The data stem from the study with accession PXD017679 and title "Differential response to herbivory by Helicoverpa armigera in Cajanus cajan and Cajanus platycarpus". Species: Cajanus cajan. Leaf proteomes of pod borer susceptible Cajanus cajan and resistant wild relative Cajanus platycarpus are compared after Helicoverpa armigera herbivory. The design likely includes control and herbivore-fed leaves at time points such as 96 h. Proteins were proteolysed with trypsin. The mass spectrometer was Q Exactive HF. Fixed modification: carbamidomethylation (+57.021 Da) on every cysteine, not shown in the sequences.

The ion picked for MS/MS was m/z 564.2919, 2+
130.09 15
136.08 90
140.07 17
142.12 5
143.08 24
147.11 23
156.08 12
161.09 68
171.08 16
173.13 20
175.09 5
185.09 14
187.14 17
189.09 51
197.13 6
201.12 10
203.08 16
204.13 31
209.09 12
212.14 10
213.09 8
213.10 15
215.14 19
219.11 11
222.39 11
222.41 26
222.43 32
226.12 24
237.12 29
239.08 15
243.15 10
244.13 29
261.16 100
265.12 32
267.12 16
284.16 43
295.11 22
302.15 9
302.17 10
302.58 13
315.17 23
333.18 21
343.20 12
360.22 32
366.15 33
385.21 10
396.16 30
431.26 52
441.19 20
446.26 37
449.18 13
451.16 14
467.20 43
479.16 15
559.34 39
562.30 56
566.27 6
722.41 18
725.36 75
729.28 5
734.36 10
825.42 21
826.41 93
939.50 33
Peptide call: TSLTYMAVNK - 99%
Mods: none
Elemental formula: C49H82N12O16S
Bond coverage: 8 of 9
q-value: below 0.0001
From protein: Methylenetetrahydrofolate reductase (KK1_032039, A0A151RV29)
Location: 453-462
Organism: Cajanus cajan
Peak labels: y2 261.16; y7 826.41; imm Y 136.08; y6 725.36; a2 161.09; y5 562.30; y4 431.26; b2 189.09; b3-H2O 284.16; internal TYMA 467.20; y8 939.50; internal YMA 366.15; internal TY 265.12; y3 360.22; internal TYM 396.16; y2-NH3 244.13; internal TY-CO 237.12; y1 147.11; internal YM 295.11; internal SL-CO 173.13; internal LT 215.14; internal LT-CO 187.14; internal YM-CO 267.12; internal MA 203.08; b2-H2O 171.08; y1-NH3 130.09; y3-NH3 343.20; internal SL 201.12; b4-H2O 385.21; y2-H2O 243.15; b3 302.17; internal MAV 302.15; internal LT-H2O 197.13; internal MA-CO 175.09